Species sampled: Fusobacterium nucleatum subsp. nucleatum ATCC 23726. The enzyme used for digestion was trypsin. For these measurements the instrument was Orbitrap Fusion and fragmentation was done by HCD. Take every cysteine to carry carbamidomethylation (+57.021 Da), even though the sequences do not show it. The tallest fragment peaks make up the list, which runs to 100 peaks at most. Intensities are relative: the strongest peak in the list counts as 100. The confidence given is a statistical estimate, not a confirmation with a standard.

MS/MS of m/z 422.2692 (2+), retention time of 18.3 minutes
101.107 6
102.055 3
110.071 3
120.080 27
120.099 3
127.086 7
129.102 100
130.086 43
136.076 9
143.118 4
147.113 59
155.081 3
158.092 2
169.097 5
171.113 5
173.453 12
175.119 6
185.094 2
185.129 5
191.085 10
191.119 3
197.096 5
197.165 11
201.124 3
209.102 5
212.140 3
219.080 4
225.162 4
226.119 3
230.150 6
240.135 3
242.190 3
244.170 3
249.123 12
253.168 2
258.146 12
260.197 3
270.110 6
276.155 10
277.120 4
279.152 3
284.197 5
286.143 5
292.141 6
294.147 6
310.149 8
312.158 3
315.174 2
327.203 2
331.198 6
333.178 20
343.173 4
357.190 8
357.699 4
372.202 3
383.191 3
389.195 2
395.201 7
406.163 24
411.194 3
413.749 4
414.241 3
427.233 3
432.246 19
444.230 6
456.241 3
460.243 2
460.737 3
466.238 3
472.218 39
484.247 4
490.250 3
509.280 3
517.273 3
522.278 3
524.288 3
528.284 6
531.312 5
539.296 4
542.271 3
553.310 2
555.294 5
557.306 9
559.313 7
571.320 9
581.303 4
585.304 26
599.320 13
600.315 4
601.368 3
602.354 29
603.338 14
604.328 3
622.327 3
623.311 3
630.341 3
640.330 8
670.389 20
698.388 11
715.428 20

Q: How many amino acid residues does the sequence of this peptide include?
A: 8 residues in total.

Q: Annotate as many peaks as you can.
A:
* 147.11 = y(1) +K
* 276.16 = y(2) +E
* 333.18 = y(3) +G
* 432.25 = y(4) +V
* 531.31 = y(5) +V
* 602.35 = y(6) +A
* 715.43 = y(7) +I
* 242.19 = b(2) +KI
* 129.10 = y(1)-H2O
* 130.09 = y(1)-NH3
* 258.15 = y(2)-H2O
* 414.24 = y(4)-H2O
* 225.16 = b(2)-NH3
* 101.11 = a(1)
* 413.75 = precursor-NH3++
* 284.20 = int(IAV)
* 286.14 = int(VGE)
* 327.20 = int(AVVG)
* 102.06 = imm. E

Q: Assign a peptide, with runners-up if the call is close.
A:
1. KIAVVGEK (confidence 0.99)

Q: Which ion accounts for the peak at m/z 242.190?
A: That's b(2) at m/z 242.190, in other words the first 2 residues (KI), charge 1+.